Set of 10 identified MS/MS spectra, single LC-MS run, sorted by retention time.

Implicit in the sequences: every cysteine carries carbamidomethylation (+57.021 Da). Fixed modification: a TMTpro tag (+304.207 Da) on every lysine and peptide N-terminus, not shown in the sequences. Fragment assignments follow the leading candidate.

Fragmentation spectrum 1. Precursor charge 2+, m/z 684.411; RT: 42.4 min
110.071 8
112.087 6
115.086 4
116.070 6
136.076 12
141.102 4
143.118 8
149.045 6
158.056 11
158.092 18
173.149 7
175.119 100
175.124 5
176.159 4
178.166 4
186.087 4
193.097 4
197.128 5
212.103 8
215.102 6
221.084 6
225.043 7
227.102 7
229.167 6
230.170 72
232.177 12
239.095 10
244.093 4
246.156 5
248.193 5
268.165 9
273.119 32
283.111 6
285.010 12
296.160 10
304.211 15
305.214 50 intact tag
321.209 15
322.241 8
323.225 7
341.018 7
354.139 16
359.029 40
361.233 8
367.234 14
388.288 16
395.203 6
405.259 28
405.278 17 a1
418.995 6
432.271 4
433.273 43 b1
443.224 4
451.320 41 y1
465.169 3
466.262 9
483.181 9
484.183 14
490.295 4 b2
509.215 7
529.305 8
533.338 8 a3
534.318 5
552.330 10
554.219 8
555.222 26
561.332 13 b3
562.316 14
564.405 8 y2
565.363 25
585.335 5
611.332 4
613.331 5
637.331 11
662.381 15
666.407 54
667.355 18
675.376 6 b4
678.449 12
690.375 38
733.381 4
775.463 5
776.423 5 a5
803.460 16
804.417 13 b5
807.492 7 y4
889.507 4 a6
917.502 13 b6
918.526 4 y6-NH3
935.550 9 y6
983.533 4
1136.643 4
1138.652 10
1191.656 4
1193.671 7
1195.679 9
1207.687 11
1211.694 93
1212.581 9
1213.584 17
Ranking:
1. QGANEIK	0.90

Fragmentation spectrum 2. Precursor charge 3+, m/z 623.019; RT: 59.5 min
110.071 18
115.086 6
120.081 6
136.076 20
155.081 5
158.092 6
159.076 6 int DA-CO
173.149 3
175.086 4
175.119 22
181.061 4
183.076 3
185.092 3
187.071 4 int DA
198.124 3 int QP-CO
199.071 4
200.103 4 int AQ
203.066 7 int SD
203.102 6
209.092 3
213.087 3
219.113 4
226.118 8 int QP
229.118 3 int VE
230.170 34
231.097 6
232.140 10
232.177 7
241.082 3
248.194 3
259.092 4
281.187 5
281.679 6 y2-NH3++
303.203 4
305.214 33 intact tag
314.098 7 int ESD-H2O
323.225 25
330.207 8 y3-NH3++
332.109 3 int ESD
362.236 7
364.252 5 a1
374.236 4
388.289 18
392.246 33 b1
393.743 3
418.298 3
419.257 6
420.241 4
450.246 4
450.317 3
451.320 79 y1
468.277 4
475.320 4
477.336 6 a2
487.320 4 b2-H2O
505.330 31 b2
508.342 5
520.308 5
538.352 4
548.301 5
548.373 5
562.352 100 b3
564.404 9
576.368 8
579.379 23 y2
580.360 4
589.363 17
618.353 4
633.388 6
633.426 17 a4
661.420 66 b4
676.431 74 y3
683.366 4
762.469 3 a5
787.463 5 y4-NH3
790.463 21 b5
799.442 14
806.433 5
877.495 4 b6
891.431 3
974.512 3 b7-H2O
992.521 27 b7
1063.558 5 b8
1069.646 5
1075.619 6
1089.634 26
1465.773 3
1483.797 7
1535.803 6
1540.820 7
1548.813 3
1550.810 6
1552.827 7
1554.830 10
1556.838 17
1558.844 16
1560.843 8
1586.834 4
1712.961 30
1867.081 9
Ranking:
1. SLGVESDAQPQK	0.99

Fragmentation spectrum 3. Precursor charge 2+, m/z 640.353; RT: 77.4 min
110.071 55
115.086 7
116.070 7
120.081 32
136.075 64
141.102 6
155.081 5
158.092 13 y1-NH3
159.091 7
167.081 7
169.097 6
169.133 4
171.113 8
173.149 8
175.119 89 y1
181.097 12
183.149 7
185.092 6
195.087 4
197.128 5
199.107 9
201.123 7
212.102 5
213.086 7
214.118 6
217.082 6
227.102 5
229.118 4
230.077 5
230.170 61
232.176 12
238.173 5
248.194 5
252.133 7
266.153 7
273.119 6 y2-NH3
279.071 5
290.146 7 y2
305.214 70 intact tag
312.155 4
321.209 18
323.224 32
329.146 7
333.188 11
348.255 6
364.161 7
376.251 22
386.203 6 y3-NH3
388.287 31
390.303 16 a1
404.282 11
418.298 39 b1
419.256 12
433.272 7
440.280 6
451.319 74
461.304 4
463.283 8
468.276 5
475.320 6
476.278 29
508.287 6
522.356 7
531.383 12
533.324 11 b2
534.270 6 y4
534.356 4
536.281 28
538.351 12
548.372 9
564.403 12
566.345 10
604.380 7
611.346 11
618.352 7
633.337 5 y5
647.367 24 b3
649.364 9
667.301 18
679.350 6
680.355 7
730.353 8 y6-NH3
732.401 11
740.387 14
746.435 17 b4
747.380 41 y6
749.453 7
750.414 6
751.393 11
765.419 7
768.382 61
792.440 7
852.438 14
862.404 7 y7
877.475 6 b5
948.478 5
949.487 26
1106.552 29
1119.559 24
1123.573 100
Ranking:
1. LDNVMLDR	0.99

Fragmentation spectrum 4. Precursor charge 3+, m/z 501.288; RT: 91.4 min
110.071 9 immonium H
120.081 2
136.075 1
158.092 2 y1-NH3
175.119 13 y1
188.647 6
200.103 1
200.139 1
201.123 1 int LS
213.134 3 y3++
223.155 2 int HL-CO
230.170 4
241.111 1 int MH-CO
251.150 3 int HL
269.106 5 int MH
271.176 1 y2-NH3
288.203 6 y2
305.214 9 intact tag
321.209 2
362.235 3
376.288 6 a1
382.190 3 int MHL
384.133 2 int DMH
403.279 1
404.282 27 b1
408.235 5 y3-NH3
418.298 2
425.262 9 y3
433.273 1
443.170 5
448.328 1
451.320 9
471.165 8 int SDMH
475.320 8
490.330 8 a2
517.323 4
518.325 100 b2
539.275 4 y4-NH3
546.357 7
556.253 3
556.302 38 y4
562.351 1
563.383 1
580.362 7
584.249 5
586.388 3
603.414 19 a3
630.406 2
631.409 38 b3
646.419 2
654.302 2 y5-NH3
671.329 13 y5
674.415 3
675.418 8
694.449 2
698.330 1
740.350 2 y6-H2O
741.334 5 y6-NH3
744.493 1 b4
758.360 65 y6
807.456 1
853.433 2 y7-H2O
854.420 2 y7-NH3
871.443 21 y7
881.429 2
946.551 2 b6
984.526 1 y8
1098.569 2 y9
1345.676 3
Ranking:
1. VNILSDMHLR	0.99

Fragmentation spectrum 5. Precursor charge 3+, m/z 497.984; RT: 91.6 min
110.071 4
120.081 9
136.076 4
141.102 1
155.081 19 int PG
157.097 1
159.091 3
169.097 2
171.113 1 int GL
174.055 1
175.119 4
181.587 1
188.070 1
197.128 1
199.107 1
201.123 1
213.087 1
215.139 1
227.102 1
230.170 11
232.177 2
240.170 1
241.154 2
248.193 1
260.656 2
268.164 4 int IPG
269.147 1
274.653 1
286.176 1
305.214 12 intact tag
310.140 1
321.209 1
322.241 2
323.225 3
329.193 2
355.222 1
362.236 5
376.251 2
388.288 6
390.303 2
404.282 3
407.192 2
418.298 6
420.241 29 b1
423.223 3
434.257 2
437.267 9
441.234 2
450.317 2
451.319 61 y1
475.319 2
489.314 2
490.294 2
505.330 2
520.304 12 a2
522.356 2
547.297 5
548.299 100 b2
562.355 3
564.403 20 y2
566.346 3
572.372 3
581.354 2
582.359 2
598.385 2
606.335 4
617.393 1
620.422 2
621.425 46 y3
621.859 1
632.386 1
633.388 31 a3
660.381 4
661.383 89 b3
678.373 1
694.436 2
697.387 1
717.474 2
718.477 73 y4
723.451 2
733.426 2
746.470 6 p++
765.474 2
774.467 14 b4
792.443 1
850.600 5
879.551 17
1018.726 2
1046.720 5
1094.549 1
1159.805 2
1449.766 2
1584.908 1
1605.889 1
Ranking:
1. DQLIPGLK	0.99

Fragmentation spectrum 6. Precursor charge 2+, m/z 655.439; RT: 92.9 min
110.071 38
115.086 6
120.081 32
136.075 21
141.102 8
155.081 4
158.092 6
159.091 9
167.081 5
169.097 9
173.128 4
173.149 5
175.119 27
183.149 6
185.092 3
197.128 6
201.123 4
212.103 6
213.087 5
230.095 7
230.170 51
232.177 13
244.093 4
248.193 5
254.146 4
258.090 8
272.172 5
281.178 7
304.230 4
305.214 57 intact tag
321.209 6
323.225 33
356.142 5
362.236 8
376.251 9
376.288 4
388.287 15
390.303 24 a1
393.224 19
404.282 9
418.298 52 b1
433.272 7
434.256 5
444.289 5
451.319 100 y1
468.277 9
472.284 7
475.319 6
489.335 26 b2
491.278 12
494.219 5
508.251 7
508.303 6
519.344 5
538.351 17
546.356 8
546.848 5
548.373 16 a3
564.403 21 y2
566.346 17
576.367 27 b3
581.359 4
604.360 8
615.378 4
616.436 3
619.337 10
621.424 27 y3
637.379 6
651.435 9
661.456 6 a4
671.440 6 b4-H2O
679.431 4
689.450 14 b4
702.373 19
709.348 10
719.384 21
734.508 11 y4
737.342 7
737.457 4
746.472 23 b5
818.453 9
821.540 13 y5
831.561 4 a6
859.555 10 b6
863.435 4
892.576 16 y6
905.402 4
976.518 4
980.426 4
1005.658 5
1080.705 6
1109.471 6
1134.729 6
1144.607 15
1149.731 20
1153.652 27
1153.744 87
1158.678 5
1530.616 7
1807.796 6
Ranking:
1. LASLGLK	0.85
2. LASLGIK	0.15
The sequence fits with Ile and with Leu.

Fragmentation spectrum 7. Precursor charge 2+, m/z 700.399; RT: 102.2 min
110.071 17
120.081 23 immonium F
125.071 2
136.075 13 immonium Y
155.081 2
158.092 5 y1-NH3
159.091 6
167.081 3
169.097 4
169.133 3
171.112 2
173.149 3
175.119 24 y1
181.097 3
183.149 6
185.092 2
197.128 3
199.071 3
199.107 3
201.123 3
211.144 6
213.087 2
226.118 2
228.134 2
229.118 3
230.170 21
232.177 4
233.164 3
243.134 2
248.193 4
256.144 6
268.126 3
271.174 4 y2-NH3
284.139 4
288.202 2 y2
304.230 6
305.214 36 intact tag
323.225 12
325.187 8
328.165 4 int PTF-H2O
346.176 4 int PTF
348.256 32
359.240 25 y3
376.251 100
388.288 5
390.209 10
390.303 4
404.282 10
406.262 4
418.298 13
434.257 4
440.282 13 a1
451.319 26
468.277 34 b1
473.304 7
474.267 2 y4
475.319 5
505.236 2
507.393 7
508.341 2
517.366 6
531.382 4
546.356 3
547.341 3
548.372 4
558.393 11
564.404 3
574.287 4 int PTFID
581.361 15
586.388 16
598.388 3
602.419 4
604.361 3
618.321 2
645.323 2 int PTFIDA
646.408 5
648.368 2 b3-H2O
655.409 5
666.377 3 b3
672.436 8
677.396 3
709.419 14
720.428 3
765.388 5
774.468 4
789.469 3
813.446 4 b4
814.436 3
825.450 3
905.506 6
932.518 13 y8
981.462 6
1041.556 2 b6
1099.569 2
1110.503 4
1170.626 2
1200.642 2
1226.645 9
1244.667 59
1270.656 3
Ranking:
1. YPTFIDALR	0.99
Further peaks fit a co-eluting peptide: YIQPWESEFIDSQR (3+, m/z 701.36): 390.209: y3, 505.236: y4, 581.361: b2, 618.321: y5, 709.419: b3, 765.388: y6, 981.462: y8, 1110.503: y9

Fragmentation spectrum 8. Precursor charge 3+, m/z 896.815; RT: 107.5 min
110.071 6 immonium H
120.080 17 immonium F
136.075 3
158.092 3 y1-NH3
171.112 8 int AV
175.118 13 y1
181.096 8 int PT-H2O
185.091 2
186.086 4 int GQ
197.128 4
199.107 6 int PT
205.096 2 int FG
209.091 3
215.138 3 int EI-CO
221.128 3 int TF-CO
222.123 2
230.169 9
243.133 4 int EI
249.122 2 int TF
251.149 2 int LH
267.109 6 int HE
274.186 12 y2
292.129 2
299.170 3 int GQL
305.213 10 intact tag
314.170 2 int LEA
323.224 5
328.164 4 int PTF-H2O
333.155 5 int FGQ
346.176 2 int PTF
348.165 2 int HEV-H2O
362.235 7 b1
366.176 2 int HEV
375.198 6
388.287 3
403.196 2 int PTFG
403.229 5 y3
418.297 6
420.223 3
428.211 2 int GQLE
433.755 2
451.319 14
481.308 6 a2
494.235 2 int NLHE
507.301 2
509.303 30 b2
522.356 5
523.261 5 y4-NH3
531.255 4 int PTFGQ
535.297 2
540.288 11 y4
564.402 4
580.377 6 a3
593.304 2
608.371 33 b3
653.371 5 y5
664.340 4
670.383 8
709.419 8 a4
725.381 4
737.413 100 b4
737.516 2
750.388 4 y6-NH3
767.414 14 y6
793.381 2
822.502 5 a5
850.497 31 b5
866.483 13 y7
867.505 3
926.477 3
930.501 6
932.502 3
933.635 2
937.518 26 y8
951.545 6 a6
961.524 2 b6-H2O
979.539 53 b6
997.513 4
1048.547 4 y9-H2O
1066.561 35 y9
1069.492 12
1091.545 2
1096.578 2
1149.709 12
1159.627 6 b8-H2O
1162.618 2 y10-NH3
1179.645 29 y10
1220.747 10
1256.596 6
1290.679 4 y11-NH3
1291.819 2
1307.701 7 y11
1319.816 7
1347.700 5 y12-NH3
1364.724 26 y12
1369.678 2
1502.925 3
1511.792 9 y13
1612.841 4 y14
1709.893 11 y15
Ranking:
1. GFVEIEPTFGQLEAVNLHEVR	0.99

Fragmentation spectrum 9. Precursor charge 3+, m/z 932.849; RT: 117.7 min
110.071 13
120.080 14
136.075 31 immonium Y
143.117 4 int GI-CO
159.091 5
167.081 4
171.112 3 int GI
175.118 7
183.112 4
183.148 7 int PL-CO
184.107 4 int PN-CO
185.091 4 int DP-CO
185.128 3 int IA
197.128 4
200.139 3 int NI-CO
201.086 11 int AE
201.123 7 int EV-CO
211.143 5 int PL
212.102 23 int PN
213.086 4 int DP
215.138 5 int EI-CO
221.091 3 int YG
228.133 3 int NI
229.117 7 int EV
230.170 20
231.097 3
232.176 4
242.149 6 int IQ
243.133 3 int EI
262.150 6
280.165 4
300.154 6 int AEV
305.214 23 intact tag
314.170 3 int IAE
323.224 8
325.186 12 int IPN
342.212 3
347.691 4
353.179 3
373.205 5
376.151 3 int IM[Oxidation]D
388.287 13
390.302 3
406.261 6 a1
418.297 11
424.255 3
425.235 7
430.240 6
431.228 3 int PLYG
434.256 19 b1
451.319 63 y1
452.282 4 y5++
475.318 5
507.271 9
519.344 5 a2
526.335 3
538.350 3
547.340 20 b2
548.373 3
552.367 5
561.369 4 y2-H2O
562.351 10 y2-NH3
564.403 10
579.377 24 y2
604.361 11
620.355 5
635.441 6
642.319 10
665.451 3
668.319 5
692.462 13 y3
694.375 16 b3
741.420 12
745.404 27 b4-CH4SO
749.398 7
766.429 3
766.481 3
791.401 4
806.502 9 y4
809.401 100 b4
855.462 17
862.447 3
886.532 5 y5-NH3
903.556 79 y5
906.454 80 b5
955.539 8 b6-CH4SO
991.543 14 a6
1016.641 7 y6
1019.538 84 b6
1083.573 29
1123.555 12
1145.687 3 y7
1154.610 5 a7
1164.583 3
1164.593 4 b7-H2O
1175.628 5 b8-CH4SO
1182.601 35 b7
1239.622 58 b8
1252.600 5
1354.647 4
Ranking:
1. EIM[Oxidation]DPLYGIAEVEIPNIQK	0.99

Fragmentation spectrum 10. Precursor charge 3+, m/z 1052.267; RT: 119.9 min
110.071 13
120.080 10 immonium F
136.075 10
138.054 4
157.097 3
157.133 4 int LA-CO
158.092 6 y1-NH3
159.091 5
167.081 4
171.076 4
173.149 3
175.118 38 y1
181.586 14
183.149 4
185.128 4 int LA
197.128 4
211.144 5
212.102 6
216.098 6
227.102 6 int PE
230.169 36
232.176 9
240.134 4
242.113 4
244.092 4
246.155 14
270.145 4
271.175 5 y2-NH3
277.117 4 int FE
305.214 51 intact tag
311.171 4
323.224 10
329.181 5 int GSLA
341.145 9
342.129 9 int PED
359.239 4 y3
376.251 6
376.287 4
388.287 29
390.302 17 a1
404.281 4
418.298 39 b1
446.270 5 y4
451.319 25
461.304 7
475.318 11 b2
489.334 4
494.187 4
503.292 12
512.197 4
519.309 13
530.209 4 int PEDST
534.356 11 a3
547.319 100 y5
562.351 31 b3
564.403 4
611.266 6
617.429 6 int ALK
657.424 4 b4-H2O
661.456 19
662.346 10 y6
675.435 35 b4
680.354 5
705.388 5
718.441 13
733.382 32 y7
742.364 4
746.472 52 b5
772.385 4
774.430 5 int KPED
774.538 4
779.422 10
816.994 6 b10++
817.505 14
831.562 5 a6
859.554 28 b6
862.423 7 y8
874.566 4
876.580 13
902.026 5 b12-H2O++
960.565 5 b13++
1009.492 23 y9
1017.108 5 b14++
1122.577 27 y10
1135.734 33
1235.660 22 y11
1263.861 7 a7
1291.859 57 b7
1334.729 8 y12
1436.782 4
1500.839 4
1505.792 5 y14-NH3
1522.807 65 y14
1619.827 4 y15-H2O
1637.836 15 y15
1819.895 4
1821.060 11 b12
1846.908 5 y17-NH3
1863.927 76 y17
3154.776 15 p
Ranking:
1. LGSLALKPEDSTVLLFEADTSALR	0.99

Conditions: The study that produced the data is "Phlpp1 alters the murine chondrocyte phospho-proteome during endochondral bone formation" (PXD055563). In terms of species, the sample is from Mus musculus. Sample details: material: chondrocytes; extract: total protein (unenriched); fraction: 01. Protease used: trypsin. Acquisition instrument: Orbitrap Fusion Lumos.